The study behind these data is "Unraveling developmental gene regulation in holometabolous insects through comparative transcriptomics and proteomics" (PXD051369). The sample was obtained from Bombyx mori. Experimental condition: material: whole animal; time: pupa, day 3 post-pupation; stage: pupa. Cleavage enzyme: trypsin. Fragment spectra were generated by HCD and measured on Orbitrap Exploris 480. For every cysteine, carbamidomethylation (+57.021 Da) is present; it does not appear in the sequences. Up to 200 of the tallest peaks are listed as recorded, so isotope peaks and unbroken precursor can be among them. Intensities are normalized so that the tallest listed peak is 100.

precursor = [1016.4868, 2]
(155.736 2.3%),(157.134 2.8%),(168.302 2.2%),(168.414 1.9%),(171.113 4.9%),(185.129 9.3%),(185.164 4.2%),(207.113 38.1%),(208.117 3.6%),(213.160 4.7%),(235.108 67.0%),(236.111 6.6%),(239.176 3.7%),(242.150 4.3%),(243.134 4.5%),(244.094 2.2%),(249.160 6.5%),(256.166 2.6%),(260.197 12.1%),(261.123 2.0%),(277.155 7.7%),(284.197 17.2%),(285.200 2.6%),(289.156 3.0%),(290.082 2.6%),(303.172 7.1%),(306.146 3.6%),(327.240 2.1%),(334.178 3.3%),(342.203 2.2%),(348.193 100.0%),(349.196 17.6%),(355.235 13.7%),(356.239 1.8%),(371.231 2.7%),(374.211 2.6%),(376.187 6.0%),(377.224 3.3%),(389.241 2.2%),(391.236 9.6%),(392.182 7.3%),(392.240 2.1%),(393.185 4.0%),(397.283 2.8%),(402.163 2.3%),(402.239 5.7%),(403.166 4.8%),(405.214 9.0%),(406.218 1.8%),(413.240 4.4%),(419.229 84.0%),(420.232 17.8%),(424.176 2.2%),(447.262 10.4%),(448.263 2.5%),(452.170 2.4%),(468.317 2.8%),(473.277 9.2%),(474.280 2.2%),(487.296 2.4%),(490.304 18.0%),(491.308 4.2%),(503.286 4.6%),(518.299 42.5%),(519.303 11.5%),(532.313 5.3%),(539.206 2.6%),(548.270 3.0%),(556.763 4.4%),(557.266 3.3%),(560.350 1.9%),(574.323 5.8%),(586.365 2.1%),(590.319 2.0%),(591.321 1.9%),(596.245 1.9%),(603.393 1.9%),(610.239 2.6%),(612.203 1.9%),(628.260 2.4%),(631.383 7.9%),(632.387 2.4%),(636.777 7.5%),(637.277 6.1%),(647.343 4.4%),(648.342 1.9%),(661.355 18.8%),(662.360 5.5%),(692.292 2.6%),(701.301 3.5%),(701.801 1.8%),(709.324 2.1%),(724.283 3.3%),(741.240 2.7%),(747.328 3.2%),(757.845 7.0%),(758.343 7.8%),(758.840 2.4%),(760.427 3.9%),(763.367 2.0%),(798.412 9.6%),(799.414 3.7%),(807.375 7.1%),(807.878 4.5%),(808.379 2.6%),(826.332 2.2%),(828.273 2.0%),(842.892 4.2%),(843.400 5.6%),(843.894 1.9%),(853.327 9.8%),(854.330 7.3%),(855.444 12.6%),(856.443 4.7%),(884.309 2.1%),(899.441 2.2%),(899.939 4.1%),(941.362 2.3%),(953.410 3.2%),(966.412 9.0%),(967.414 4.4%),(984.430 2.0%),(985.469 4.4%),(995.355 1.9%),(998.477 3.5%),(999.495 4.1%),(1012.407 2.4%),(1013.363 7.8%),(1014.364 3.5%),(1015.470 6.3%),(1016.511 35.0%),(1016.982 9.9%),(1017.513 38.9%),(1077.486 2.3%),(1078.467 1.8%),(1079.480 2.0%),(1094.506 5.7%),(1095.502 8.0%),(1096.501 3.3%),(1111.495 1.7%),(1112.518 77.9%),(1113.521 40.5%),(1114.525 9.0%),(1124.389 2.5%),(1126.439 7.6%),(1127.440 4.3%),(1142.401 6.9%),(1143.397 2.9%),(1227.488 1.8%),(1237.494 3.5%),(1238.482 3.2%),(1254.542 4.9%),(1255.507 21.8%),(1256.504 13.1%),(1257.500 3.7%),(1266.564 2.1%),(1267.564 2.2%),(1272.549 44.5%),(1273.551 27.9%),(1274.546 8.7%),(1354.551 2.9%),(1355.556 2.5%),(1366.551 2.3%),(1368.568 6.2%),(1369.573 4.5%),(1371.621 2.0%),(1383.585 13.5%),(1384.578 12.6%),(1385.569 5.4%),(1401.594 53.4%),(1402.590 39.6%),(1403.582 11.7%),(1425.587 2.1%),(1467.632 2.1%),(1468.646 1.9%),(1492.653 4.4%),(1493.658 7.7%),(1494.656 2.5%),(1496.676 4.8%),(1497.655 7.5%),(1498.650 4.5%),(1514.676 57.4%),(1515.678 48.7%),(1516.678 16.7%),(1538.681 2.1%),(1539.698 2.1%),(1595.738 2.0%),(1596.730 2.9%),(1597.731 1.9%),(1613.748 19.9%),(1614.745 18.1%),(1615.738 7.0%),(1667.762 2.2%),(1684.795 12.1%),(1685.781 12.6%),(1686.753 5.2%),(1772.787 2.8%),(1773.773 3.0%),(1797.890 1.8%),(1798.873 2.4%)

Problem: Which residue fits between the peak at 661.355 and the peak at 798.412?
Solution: The two peaks differ by 137.057; this matches histidine (H), residue mass 137.059.

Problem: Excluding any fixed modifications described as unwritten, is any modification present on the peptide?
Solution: No, there is none to report.

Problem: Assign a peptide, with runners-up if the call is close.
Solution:
- AYLAVIECPCGHSANEIK [confident, 99%]

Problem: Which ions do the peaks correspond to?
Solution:
| m/z | ion |
|---|---|
| 348.193 | b3 |
| 419.229 | b4 |
| 1112.518 | y10 |
| 235.108 | b2 |
| 1514.676 | y13 |
| 1401.594 | y12 |
| 1515.678 | y13 isotope |
| 1272.549 | y11 |
| 518.299 | b5 |
| 1113.521 | y10 isotope |
| 1402.590 | y12 isotope |
| 207.113 | a2 |
| 1273.551 | y11 isotope |
| 1613.748 | y14 |
| 661.355 | y6 |
| 1614.745 | y14 isotope |
| 490.304 | a5 |
| 420.232 | b4 isotope |
| 349.196 | b3 isotope |
| 284.197 | internal LAV |
| 1516.678 | y13 2nd isotope |
| 1383.585 | y12-H2O |
| 1384.578 | y12-H2O isotope |
| 1684.795 | y15 |
| 260.197 | y2 |
| 1403.582 | y12 2nd isotope |
| 519.303 | b5 isotope |
| 447.262 | internal YLAV |
| 798.412 | y7 |
| 391.236 | a4 |
| 185.129 | internal LA |
| 1114.525 | y10 2nd isotope |
| 1274.546 | y11 2nd isotope |
| 1095.502 | y10-NH3 |
| 631.383 | b6 |
| 758.343 | y13++ isotope |
| 277.155 | internal YL |
| 1497.655 | y13-NH3 |
| 636.777 | y11++ |
| 807.375 | y14++ |
| 1615.738 | y14 2nd isotope |
| 757.845 | y13++ |
| 236.111 | b2 isotope |
| 249.160 | internal YL-CO |
| 637.277 | y11++ isotope |
| 574.323 | y5 |
| 1094.506 | y10-H2O |
| 843.400 | y15++ isotope |
| 662.360 | y6 isotope |
| 171.113 | internal AV |
| 1254.542 | y11-H2O |
| 1496.676 | y13-H2O |
| 403.166 | internal IEC |
| 213.160 | internal VI |
| 503.286 | y4 |
| 1498.650 | y13-NH3 isotope |
| 807.878 | y14++ isotope |
| 243.134 | internal IE |
| 413.240 | internal AVIE |
| 556.763 | y10++ |
| 842.892 | y15++ |
| 491.308 | a5 isotope |
| 185.164 | internal VI-CO |
| 999.495 | b9-H2O |
| 899.939 | y16++ isotope |
| 760.427 | b7 |
| 799.414 | y7 isotope |
| 208.117 | a2 isotope |
| 701.301 | y12++ |
| 557.266 | y10++ isotope |
| 1096.501 | y10-NH3 isotope |
| 1596.730 | y14-NH3 |
| 157.134 | internal LA-CO |
| 397.283 | internal LAVI |
| 1772.787 | b16 |
| 371.231 | y3-H2O |
| 610.239 | internal PCGHSA |
| 808.379 | y14++ 2nd isotope |
| 285.200 | internal LAV isotope |
| 539.206 | internal PCGHS |
| 692.292 | y12-H2O++ |
| 290.082 | internal EC |
| 448.263 | internal YLAV isotope |
| 452.170 | internal PCGH |
| 758.840 | y13++ 2nd isotope |
| 628.260 | y11-NH3++ |
| 632.387 | b6 isotope |
| 402.163 | internal SANE |
| 899.441 | y16++ |
| 389.241 | y3 |
| 244.094 | internal NE |
| 1667.762 | y15-NH3 |
| 342.203 | internal VIE |
| 392.240 | a4 isotope |
| 1371.621 | b12 |
| 1595.738 | y14-H2O |
| 1597.731 | y14-NH3 isotope |
| 843.894 | y15++ 2nd isotope |
| 701.801 | y12++ isotope |

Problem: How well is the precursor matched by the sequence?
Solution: Calc. m/z 1016.4850, error +1.8 ppm.

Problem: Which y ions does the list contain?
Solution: y2, y3, y4, y5, y6, y7, y10, y11, y12, y13, y14, y15 and y16.

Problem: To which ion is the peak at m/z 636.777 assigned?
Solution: That peak, m/z 636.777, is y11++: the last 11 residues (CPCGHSANEIK), charge 2+.